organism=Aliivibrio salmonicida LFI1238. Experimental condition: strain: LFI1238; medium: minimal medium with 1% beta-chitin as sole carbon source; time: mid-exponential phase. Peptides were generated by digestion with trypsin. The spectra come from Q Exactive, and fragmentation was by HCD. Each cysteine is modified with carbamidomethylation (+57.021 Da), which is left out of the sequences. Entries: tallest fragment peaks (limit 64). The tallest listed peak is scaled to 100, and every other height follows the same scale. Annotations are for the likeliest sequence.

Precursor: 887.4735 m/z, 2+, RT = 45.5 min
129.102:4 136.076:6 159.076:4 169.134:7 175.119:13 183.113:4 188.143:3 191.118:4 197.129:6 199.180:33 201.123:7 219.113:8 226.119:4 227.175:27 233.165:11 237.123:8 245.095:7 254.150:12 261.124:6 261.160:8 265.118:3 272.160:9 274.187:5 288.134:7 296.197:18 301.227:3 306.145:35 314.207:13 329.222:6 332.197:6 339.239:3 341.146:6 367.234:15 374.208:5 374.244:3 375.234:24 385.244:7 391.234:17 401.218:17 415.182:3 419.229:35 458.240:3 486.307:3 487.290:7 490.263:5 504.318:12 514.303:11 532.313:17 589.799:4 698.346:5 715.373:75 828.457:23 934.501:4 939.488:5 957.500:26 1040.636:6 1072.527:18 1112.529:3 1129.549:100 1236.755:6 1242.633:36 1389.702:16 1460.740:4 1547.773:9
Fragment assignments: 175.119: y1; 274.187: y2; 375.234: y3; 490.263: y4; 715.373: y6; 828.457: y7; 957.500: y8; 1072.527: y9; 1129.549: y10; 1242.633: y11; 1389.702: y12; 1460.740: y13; 1547.773: y14; 227.175: b2; 314.207: b3; 385.244: b4; 532.313: b5; 698.346: y6-17; 939.488: y8-18; 1112.529: y10-17; 296.197: b3-18; 367.234: b4-18; 514.303: b5-18; 199.180: a2; 504.318: a5; 159.076: int(SA); 183.113: int(LS-18); 191.118: int(AF-28); 201.123: int(LS); 219.113: int(AF); 226.119: int(PQ); 233.165: int(FI-28); 254.150: int(LSA-18); 261.160: int(FI); 272.160: int(LSA); 288.134: int(SAF-18); 306.145: int(SAF); 332.197: int(AFI); 341.146: int(PQD); 415.182: int(IGDE); 419.229: int(LSAF)
First choice: ILSAFIGDELPQDTVR
Confidence: high
Other contenders: none
Formula: C79H128N20O26
Bond coverage: 13 of 15
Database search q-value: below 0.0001